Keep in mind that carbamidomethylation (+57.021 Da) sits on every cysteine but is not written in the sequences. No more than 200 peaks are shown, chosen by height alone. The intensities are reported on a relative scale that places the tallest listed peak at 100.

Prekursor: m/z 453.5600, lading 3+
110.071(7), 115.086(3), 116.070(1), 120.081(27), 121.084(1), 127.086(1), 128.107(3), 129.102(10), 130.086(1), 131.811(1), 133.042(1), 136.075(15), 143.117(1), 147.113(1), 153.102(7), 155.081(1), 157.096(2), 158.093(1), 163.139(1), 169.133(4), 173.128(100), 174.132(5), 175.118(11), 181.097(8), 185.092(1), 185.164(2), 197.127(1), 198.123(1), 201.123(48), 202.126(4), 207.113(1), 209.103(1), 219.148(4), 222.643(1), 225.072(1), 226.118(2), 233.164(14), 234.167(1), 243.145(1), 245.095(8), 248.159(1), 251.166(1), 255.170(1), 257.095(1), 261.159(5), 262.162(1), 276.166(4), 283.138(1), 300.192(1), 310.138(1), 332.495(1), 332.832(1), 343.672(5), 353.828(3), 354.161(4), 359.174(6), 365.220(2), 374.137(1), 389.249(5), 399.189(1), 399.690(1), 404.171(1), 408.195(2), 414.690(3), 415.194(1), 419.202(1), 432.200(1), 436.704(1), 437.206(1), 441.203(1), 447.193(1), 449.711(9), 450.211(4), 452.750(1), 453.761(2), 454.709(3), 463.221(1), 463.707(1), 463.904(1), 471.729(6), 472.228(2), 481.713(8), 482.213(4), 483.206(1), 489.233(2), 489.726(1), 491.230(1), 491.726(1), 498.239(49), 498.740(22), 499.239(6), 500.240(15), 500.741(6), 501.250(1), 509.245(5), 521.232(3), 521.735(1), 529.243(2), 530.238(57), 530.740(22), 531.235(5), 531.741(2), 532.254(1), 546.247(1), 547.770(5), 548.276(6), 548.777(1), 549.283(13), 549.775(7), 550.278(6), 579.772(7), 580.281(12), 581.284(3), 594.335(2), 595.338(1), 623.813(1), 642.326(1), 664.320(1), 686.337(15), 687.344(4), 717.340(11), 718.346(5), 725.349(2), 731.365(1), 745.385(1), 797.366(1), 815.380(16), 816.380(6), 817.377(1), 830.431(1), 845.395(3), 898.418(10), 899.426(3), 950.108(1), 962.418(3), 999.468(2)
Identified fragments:
ion	m/z
y1 +R	175.118
y2 +T	276.166
y3 +I	389.249
y4 +C	549.283
y5 +H	686.337
y5^2+	343.672
y6 +E	815.380
y6^2+	408.195
y7 +M(ox)	962.418
y7^2+	481.713
y8^2+ +P	530.238
y8^3+	353.828
y9^2+ +V	579.772
b2 +SL	201.123
b3 +V	300.192
y1-NH3	158.093
y4-NH3	532.254
y6-H2O	797.366
y6-H2O^2+	399.189
y7-CH4SO	898.418
y7-CH4SO^2+	449.711
y8-CH4SO^2+	498.239
y8-H2O^2+	521.232
y9-CH4SO^2+	547.770
a2	173.128
int(VP-CO)	169.133
int(VP)	197.127
int(PM(ox))	245.095
int(PM(ox)E)	374.137
immonium H	110.071
immonium C(cam)	133.042
a2 13C	174.132
b2 13C	202.126
y8^3+ 13C	354.161
y6-H2O^2+ 13C	399.690
y7-CH4SO^2+ 13C	450.211
y7^2+ 13C	482.213
y8-CH4SO^2+ 13C	498.740
y8-CH4SO^2+ 13C2	499.239
y8-H2O^2+ 13C	521.735
y8^2+ 13C	530.740
y9-CH4SO^2+ 13C	548.276
y9-CH4SO^2+ 13C2	548.777
y5 13C	687.344
y6 13C	816.380
y6 13C2	817.377
y7-CH4SO 13C	899.426
Top hit: SLVPM(ox)EHCITR
P(correct): 0.90
Chemical formula: C56H95N17O18S2; Calculated monoisotopic mass: 1357.6482 Da; Share of listed intensity explained: 65%; Backbone bonds with an ion: 9 of 10; Taxon: Homo sapiens; Precursor neutral mass: 1357.658 Da; Order not shown by the fragments: S1-L2

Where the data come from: Species of origin: Homo sapiens. Conditions of this sample: material: urine; clinical group: healthy; extract: protein fraction (ultrafiltration retentate, digested); fraction: fraction 6; method: LC-MS/MS, Q Exactive. Peptide fragmentation: HCD.